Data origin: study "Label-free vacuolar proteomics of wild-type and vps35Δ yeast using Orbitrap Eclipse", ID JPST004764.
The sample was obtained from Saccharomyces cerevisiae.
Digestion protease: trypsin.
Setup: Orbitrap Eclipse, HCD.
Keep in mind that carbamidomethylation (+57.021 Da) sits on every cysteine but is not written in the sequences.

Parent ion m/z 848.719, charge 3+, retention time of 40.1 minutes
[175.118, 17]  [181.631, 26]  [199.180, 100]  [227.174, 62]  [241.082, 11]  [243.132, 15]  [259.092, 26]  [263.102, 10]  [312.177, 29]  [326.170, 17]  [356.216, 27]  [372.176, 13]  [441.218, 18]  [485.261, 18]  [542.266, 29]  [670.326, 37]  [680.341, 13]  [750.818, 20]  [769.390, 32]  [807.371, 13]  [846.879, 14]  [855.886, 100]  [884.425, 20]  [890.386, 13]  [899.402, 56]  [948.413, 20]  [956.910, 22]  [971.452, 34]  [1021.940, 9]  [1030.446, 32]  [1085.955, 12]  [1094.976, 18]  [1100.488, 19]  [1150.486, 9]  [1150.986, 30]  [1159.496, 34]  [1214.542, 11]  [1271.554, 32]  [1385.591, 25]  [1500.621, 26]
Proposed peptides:
* LLEEFDSPIDNGNESDVQTEHR, 0.99
Modifications: none
Formula: C106H162N30O43
Monoisotopic mass: 2543.1412 Da
Intensity explained: 96%
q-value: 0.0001
Protein: Bile pigment transporter 1 (BPT1, P14772)
Residues: 871-892
Order not fixed by the main ion series: none
Assignments: y1+ (175.118); y2+ (312.177); y3+ (441.218); y4+ (542.266); y5+ (670.326); y6+ (769.390); y7+ (884.425); y8+ (971.452); y9+ (1100.488); y10+ (1214.542); y11+ (1271.554); y12+ (1385.591); y13+ (1500.621); y13++ (750.818); y14++ (807.371); y15++ (855.886); y16++ (899.402); y17++ (956.910); y18++ (1030.446); y19++ (1094.976); y20++ (1159.496); b2+ (227.174); b3+ (356.216); b4+ (485.261); y15-H2O++ (846.879); y16-H2O++ (890.386); y17-NH3++ (948.413); y18-NH3++ (1021.940); y19-H2O++ (1085.955); y20-H2O++ (1150.486); y20-NH3++ (1150.986); a2+ (199.180); int(EE-H2O) (241.082); int(LE) (243.132); int(EE) (259.092); int(FD) (263.102); int(PID) (326.170); int(LEE) (372.176)